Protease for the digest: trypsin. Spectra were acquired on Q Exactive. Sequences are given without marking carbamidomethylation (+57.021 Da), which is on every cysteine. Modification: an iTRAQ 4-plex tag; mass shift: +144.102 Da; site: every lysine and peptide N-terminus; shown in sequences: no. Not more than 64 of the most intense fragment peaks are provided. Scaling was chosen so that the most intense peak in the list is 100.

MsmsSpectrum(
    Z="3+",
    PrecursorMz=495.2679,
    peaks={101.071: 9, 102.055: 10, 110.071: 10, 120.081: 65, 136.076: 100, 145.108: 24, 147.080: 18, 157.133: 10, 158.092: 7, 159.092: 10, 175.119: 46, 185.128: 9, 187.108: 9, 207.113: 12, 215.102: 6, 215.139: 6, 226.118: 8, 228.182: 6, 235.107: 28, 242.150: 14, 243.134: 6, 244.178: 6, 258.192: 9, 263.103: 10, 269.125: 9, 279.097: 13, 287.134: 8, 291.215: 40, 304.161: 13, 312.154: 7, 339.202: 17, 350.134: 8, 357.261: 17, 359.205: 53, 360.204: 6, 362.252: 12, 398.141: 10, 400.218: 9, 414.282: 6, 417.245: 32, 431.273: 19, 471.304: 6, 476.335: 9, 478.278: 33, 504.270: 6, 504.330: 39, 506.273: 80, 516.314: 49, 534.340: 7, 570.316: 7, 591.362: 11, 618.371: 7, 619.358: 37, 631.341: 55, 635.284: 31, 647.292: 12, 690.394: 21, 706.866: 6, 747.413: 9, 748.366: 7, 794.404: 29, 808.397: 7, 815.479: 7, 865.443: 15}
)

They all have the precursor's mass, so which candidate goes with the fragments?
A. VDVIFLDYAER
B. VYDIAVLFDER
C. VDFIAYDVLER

Answer C: VDFIAYDVLER. How many b and y ions does each candidate match? 4 for A, 3 for B and 12 for C.

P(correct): 99%
Annotation: 175.119 [y(1)]; 304.161 [y(2)]; 417.245 [y(3)]; 516.314 [y(4)]; 631.341 [y(5)]; 794.404 [y(6)]; 865.443 [y(7)]; 244.178 [b(1)]; 359.205 [b(2)]; 506.273 [b(3)]; 619.358 [b(4)]; 690.394 [b(5)]; 158.092 [y(1)-NH3]; 287.134 [y(2)-NH3]; 400.218 [y(3)-NH3]; 478.278 [a(3)]; 591.362 [a(4)]; 157.133 [int IA-CO]; 185.128 [int IA]; 187.108 [int DV-CO]; 207.113 [int AY-CO]; 215.102 [int DV]; 215.139 [int LE-CO]; 235.107 [int AY]; 243.134 [int LE]; 263.103 [int DF]; 279.097 [int YD]; 350.134 [int AYD]; 102.055 [imm E]; 120.081 [imm F]; 136.076 [imm Y]; 145.108 [intact tag]